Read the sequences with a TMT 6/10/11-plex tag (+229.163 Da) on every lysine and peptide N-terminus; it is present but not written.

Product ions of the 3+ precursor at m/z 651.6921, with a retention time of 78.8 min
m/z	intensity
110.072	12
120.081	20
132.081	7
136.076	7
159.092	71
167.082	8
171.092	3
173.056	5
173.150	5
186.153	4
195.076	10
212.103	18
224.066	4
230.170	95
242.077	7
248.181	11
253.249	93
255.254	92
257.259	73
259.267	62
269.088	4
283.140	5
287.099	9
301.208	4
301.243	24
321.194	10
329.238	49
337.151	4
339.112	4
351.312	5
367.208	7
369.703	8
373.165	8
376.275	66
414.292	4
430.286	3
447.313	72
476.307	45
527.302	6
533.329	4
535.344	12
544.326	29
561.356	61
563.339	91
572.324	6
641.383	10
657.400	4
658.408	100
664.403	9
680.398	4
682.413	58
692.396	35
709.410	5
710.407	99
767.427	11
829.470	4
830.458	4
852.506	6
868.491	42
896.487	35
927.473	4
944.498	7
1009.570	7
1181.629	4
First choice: VFSFWLN(+0.98)GNPNAK
How sure: 80%
Not ruled out: VFSFWLNGN(+0.98)PNAK (confidence 10%)
Source protein: Aspartic proteinase (KIW84_030721, A0A9D4XQI1); Residues: 223-235; Species: Pisum sativum
Peak annotations (first sequence): {"120.08": "Imm-F", "159.09": "Imm-W", "173.06": "int N(+0.98)G", "212.10": "int NP", "230.17": "tag ion", "283.14": "int PNA", "287.10": "int N(+0.98)GN", "301.24": "a(1)", "321.19": "y(4)-NH3²⁺", "329.24": "b(1)", "376.28": "y(1)", "430.29": "y(2)-NH3", "447.31": "y(2)", "476.31": "b(2)", "535.34": "a(3)", "544.33": "y(3)-NH3", "561.36": "y(3)", "563.34": "b(3)", "641.38": "y(4)-NH3", "658.41": "y(4)", "682.41": "a(4)", "692.40": "b(4)-H2O", "710.41": "b(4)", "829.47": "y(6)", "868.49": "a(5)", "896.49": "b(5)", "927.47": "y(7)-NH3", "944.50": "y(7)", "1009.57": "b(6)", "1181.63": "b(8)"}

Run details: Organism of origin: Lathyrus oleraceus subsp. oleraceus. Experimental condition: material: seed protein isolate. The enzyme used for digestion was trypsin. The data come from Q Exactive.